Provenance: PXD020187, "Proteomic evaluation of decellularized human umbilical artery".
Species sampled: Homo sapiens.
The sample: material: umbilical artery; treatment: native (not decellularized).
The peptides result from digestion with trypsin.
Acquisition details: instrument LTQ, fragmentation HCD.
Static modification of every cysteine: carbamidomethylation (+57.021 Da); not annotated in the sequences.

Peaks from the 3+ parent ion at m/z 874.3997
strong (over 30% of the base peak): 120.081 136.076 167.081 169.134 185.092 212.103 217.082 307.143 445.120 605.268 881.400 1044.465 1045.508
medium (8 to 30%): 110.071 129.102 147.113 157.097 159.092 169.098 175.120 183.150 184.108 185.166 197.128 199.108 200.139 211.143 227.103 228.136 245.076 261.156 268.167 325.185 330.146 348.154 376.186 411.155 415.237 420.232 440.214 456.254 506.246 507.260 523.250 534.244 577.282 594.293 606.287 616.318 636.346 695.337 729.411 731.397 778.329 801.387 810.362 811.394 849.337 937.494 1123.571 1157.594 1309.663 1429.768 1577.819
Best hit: DEPSYWAPVFGTNIYADTSSICK
Reliability: secure
Other possibilities: none in contention
PTMs: only the fixed ones
Chemical formula: C118H169N27O39S
Monoisotopic mass: 2620.1792 Da
Precursor mass error: -0.7 ppm
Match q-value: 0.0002
Species: Homo sapiens
Measured neutral mass: 2620.177 Da
Matched peaks:
F immonium: 120.081
y1-H2O: 129.102
Y immonium: 136.076
y1: 147.113
W immonium: 159.092
a2: 217.082
b2: 245.076
APV internal: 268.167
y2: 307.143
PSY-H2O internal: 330.146
PSY internal: 348.154
b4-H2O: 411.155
APVF internal: 415.237
y3: 420.232
y4: 507.260
y5: 594.293
PSYWA internal: 605.268
y6: 695.337
y7: 810.362
b7: 849.337
y8: 881.400
y9: 1044.465